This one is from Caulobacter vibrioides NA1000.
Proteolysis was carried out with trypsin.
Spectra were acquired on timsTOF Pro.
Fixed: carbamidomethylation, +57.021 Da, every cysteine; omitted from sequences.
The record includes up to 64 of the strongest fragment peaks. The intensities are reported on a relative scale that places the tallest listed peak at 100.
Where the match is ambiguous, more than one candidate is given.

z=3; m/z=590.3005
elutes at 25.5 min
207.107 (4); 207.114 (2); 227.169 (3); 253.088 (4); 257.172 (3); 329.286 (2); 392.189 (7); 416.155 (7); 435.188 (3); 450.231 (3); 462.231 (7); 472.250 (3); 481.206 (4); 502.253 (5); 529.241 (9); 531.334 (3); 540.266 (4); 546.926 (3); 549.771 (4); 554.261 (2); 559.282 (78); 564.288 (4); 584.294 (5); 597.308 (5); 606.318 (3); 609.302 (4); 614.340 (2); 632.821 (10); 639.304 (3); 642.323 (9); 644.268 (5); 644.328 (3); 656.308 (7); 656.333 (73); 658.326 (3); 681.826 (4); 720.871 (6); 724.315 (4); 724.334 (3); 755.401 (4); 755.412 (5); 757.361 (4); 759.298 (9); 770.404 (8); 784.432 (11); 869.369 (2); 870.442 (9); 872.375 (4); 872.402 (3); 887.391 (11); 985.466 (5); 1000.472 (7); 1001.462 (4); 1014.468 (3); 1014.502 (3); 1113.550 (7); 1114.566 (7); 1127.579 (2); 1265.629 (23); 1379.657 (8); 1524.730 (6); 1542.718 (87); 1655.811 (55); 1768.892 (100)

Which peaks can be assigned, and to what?
462.231 = y4+, 559.282 = y5+ +P, 656.333 = y6+ +P, 784.432 = y7+ +K, 450.231 = y8++ +D, 1014.502 = y9+ +D, 1127.579 = y10+ +L, 564.288 = y10++, 632.821 = y11++ +H, 1379.657 = y12+ +D, 1542.718 = y13+ +Y, 1655.811 = y14+ +L, 642.323 = b5+, 755.412 = b6+ +L, 870.442 = b7+ +D, 985.466 = b8+ +D, 1113.550 = b9+ +K, 639.304 = y6-NH3+, 681.826 = y12-NH3++, 1524.730 = y13-H2O+, 584.294 = prec-H2O+++, 1768.892 = prec+, 416.155 = internal YDH, 481.206 = internal DHLD, 529.241 = internal LYDH

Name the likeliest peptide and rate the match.
* ILYDHLDDKPPASER: 99%

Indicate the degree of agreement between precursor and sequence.
Error +0.3 ppm vs. calculated m/z 590.3003.

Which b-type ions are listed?
b5, b6, b7, b8 and b9.